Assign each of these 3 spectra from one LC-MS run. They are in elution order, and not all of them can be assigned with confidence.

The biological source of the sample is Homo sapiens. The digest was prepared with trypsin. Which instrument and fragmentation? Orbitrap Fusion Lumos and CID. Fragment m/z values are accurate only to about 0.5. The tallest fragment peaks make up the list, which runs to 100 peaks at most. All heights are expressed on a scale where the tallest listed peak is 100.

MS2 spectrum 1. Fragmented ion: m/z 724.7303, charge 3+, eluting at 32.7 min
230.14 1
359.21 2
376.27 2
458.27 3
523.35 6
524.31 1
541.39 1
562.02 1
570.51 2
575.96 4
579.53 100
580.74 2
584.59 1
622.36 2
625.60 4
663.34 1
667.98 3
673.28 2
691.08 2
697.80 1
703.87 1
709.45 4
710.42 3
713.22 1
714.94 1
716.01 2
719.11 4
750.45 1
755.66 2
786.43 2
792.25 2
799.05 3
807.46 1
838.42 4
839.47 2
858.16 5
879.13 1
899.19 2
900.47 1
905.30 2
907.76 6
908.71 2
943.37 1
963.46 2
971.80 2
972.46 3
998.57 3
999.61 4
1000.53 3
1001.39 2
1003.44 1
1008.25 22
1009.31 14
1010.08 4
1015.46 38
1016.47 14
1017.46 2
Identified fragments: b2 = 458.27; y2 = 523.35; y2 isotope = 524.31; y7^2+ = 579.53; b9^2+ = 667.98; b4 = 673.28; y4 = 709.45; b5 = 786.43; y5 = 838.42; y5 isotope = 839.47; y12^2+ = 858.16; y13^2+ = 907.76; b7 = 1015.46; b7 isotope = 1016.47
Sequence: [+229.1629]-EVTNLNDYRESVFK[+229.1629]
Assignment confidence: almost certain
Runners-up: none
Mods: a TMT 6/10/11-plex tag on the N-terminus and a TMT 6/10/11-plex tag on K14
Calculated mass: 2171.1628 Da
Intensity explained: 61%
Specificity: one end was not made by the enzyme

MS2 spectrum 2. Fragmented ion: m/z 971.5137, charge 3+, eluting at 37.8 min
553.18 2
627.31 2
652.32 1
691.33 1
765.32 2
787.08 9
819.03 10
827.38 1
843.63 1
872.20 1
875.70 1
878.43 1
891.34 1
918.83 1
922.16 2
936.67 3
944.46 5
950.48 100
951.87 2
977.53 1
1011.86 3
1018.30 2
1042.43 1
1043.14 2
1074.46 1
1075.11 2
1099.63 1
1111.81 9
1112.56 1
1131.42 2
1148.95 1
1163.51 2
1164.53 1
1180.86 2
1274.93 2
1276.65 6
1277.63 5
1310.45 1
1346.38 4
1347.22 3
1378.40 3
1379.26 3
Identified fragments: b11^2+ = 819.03; y17^2+ = 1011.86; b15^2+ = 1018.30; y19^2+ = 1111.81; b17^2+ = 1131.42; y11 = 1163.51; y11 isotope = 1164.53; b18^2+ = 1180.86; y12 = 1276.65; y12 isotope = 1277.63
Sequence: [+229.1629]-AM[+15.9949]QDAEVSK[+229.1629]SDIGEVILVGGM[+31.9898]TR
Assignment confidence: less likely
Runners-up: none

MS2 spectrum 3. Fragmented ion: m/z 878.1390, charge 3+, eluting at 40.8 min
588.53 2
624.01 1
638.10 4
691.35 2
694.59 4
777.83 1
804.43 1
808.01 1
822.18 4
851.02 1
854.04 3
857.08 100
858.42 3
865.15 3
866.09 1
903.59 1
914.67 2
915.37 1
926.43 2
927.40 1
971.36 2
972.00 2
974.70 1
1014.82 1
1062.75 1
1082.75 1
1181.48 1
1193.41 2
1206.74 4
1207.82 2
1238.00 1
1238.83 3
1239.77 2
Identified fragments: b8^2+ = 638.10; a5 = 691.35; b9^2+ = 694.59; b12^2+ = 854.04; y8 = 926.43; y8 isotope = 927.40
Sequence: [+229.1629]-AGYT[-18.0106]DK[+229.1629]VVIGM[+15.9949]DVAASEFFR
Assignment confidence: less likely
Runners-up: [+229.1629]-AGYTD[-18.0106]K[+229.1629]VVIGM[+15.9949]DVAASEFFR, less likely